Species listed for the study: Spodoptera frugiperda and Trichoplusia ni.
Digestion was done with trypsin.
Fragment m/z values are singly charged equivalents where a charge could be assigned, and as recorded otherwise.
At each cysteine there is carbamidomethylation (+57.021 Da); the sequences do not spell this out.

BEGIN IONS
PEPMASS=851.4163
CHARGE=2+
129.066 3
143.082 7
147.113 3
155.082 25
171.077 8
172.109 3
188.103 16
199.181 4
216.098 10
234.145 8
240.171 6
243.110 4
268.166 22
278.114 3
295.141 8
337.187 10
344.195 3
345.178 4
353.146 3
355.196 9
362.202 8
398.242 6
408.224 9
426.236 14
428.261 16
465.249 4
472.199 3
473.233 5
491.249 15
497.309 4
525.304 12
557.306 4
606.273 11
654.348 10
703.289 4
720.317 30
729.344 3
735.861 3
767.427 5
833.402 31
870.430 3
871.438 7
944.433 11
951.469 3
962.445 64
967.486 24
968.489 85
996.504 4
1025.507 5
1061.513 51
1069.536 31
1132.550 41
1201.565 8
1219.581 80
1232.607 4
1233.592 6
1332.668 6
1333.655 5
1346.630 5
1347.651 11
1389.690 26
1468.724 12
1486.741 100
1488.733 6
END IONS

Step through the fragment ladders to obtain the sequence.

Precursor: m/z 851.4163; charge: 2+; neutral mass: 1700.818 Da.

y series, reading in from the C-terminus, initial value water plus a proton (19.018):
y1 147.113: +128.095 = K
y2 234.145: +87.032 = S
y3 362.202: +128.057 = Q
y4 491.249: +129.047 = E
y5 606.273: +115.024 = D
y6 720.317: +114.044 = N
y7 833.402: +113.085 = L/I
y8 962.445: +129.043 = E
y9 1061.513: +99.068 = V
y10 1132.550: +71.037 = A
y11 1219.581: +87.031 = S
y12 1332.668: +113.087 = L/I
y13 1389.690: +57.022 = G
y14 1486.741: +97.051 = P
Delta mass, final y ion to intact peptide (MH+): 215.08 = a mass that would fit N + T, or Q + S

That gives [gap 215.08]PGLSAVELNDEQSK; these steps do not settle the rest. Each L may be isoleucine.

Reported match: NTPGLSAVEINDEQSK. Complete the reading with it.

215.08 Da is NT, whose residues add up to 215.091.
Calculated mass 1700.822 Da; observed 1700.818 Da.

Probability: 0.99
Ions assigned: {"147.11": "y1", "155.08": "int. PG", "188.10": "a2", "216.10": "b2", "234.15": "y2", "268.17": "int. PGL", "295.14": "b3-H2O", "344.20": "y3-H2O", "345.18": "y3-NH3", "353.15": "b4-NH3", "355.20": "int. PGLS", "362.20": "y3", "426.24": "int. PGLSA", "465.25": "b5-H2O", "473.23": "y4-H2O", "491.25": "y4", "525.30": "int. PGLSAV", "606.27": "y5", "703.29": "y6-NH3", "720.32": "y6", "833.40": "y7", "944.43": "y8-H2O", "962.45": "y8", "1061.51": "y9", "1132.55": "y10", "1201.57": "y11-H2O", "1219.58": "y11", "1332.67": "y12", "1389.69": "y13", "1468.72": "y14-H2O", "1486.74": "y14"}